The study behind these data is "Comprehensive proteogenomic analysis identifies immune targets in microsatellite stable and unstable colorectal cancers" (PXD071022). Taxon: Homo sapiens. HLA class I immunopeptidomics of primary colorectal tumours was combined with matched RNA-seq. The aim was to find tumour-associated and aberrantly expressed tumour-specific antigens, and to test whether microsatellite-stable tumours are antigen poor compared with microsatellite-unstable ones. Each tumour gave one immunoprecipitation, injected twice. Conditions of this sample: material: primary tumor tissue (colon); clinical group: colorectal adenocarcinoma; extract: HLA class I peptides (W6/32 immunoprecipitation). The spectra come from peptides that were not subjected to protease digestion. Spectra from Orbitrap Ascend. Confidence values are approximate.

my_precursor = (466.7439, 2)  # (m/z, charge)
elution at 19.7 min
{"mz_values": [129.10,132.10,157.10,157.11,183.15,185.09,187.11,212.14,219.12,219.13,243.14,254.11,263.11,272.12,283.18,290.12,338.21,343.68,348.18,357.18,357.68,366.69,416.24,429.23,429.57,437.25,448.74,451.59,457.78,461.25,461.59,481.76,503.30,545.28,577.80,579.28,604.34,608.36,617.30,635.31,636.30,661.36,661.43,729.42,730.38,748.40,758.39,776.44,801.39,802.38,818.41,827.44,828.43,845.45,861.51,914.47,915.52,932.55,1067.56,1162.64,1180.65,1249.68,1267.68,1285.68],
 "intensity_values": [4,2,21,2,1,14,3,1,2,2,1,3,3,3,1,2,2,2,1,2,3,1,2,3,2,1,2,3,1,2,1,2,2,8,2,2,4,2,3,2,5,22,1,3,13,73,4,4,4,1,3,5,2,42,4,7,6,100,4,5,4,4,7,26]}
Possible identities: {"SPSGTRSQL": "99%"}
Elemental formula: C37H65N13O15 | Calculated mass: 931.4723 Da | Precursor mass error: +1.0 ppm | Backbone bonds with an ion: 6 of 8 | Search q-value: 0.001 | Protein: Proprotein convertase subtilisin/kexin type 5 (PCSK5, Q92824) | Residues: 528-536 | Protein's organism: Homo sapiens | Measured neutral mass: 931.473 Da
Fragment ions:
132.10: y1
157.10: a2
185.09: b2
243.14: y2-NH3
254.11: b3-H2O
272.12: b3
503.30: y4
604.34: y5
661.36: y6
730.38: y7-H2O
748.40: y7
801.39: b8
827.44: y8-H2O
845.45: y8